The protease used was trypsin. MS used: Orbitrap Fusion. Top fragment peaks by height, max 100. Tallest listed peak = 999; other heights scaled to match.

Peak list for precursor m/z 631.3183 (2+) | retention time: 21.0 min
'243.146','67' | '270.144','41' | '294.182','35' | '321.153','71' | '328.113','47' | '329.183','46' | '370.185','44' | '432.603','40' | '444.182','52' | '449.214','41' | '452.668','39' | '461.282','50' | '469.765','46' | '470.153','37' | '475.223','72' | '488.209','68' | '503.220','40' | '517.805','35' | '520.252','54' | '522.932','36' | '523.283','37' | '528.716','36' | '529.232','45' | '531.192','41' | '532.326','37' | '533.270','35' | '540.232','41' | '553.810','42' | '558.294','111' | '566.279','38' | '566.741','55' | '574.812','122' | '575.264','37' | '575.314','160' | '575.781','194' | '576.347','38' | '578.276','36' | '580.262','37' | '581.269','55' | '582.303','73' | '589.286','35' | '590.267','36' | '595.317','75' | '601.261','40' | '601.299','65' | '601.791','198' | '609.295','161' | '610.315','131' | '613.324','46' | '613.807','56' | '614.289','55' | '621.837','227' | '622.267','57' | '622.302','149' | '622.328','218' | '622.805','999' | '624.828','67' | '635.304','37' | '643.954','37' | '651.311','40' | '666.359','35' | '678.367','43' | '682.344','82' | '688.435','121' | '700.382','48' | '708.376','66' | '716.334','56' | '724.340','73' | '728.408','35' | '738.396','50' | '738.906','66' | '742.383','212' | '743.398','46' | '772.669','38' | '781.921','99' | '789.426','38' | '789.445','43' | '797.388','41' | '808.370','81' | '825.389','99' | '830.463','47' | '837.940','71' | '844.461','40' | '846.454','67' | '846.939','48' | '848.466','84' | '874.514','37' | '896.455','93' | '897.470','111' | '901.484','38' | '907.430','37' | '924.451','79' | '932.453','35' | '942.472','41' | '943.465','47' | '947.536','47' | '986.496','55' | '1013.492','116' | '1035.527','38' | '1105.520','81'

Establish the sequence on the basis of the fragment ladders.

The precursor appears at m/z 631.3183 with charge 2+; its neutral mass is 1260.622 Da.

y ladder from the C-terminus, baseline water + proton = 19.018:
y(n) 595.317: +576.299 = a stretch that the mass alone does not identify
y(n) 742.383: +147.066 = F
y(n) 942.472: +200.089 = a gap consistent with A + E
y(n) 1105.520: +163.048 = Y
Subtracting the last y ion from MH+: 156.11 = R

b series | from N-terminus | start H+ (1.007):
b(n) 520.252: +519.245 = a stretch that the mass alone does not identify
b(n) 724.340: +204.088 = a gap consistent with F + G
b(n) 825.389: +101.049 = T
b(n) 924.451: +99.062 = V
MH+ minus water minus the last b ion: 319.17 = a gap consistent with R + Y

Between the cleavages of b 724.340 and y 595.317, by the precursor mass: 57.02 = G

Partial sequence: RY{200.089}FGTV{319.17}.

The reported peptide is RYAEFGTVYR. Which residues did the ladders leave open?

Gap 200.089 -> AE (200.080)
Gap 319.17 -> YR (319.164)
Its calculated mass is 1260.625 Da, and the precursor gives 1260.622.

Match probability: 99%
Interpreted peaks:
| m/z | ion |
|---|---|
| 321.15 | y2-17 |
| 503.22 | b4-17 |
| 520.25 | b4 |
| 595.32 | y5 |
| 622.30 | parent-18^2 |
| 622.81 | parent-17^2 |
| 724.34 | b6 |
| 742.38 | y6 |
| 797.39 | a7 |
| 808.37 | b7-17 |
| 825.39 | b7 |
| 896.46 | a8 |
| 907.43 | b8-17 |
| 924.45 | b8 |
| 942.47 | y8 |
| 1105.52 | y9 |